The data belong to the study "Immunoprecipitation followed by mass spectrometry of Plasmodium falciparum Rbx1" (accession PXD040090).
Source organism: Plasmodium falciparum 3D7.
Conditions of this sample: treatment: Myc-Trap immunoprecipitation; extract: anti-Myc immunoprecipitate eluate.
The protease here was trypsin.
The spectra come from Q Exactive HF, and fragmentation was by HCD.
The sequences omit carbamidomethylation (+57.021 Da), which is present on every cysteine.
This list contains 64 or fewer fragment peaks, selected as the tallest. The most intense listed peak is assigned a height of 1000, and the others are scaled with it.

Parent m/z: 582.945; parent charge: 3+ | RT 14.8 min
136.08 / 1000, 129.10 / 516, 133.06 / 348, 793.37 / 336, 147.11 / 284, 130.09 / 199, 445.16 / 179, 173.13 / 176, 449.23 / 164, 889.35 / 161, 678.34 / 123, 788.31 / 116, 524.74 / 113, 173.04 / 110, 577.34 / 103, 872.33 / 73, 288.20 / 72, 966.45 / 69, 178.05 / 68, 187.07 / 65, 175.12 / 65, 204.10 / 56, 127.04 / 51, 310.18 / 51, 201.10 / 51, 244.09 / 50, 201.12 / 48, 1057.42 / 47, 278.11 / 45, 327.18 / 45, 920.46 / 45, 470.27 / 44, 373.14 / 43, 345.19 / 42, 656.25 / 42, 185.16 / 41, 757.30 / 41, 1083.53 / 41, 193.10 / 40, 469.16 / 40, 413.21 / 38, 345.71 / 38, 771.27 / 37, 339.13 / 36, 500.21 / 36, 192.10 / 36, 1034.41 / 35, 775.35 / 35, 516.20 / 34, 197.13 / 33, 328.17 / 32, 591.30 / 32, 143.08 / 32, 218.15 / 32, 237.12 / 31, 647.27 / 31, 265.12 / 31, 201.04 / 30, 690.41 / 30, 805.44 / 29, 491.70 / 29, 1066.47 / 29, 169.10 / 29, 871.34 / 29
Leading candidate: KYDQEYDDIKGSGTK
Chance of being right: 99%
Other contenders: none
Modifications: none
Formula: C75H115N19O29
Monoisotopic mass: 1745.8108 Da
Taxon: Plasmodium falciparum
Observed mass: 1745.813 Da
Order not fixed by the main ion series: K1-D3, Q4-E5, G11-T14
Assigned peaks: 136.08 is Y immonium, 129.10 is y1-H2O, 147.11 is y1, 130.09 is y1-NH3, 449.23 is y5, 577.34 is y6, 204.10 is b3++, 1057.42 is b8, 920.46 is y9, 373.14 is internal DQE, 1083.53 is y10, 345.71 is y7++, 647.27 is b5-NH3, 690.41 is y7, 805.44 is y8